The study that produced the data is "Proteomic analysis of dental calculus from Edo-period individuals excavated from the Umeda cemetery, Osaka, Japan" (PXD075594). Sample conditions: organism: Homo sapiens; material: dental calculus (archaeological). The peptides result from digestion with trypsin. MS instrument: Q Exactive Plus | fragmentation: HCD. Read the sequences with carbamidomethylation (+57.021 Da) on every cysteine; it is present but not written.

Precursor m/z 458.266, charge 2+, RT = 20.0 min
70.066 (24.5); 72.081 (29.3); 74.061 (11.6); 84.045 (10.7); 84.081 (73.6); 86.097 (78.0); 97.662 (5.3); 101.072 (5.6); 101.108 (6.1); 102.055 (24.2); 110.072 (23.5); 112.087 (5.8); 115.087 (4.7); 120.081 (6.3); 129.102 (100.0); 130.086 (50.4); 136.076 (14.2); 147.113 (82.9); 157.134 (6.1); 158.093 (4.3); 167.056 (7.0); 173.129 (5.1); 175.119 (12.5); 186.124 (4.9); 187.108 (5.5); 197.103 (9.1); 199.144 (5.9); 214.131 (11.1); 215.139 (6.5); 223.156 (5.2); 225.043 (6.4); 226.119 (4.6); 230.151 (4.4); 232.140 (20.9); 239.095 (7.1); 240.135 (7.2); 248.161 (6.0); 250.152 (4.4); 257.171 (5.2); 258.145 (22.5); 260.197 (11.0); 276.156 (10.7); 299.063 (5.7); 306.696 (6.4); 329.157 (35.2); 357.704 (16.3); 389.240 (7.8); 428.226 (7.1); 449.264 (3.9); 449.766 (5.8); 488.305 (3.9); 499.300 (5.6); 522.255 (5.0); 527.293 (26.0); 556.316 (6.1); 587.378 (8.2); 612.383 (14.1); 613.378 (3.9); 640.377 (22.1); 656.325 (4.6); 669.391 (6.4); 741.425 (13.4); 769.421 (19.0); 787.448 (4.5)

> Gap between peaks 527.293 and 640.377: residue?
It works out to 113.084, which fits leucine or isoleucine (L/I) (residue mass 113.084).

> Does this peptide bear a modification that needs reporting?
Yes, this peptide has deamidation on N3.

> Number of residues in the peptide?
8 residues in total.

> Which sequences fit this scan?
1) GRN[Deamidated]VVLEK, 99%

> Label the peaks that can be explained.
{"immonium V": 72.081, "immonium E-H2O": 84.045, "immonium K-NH3": 84.081, "immonium L/I": 86.097, "immonium K": 101.108, "immonium E": 102.055, "immonium R-NH3": 112.087, "y1-H2O": 129.102, "y1-NH3": 130.086, "y1": 147.113, "b2-NH3": 197.103, "internal VV": 199.144, "b2": 214.131, "y2-H2O": 258.145, "y2": 276.156, "b3": 329.157, "y3": 389.240, "b4": 428.226, "precursor-H2O^2": 449.264, "y4": 488.305, "a5": 499.300, "b5": 527.293, "y5": 587.378, "a6": 612.383, "b6": 640.377, "a7": 741.425, "b7": 769.421}

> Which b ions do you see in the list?
b2, b3, b4, b5, b6 and b7.

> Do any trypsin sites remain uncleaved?
1 altogether: after R2.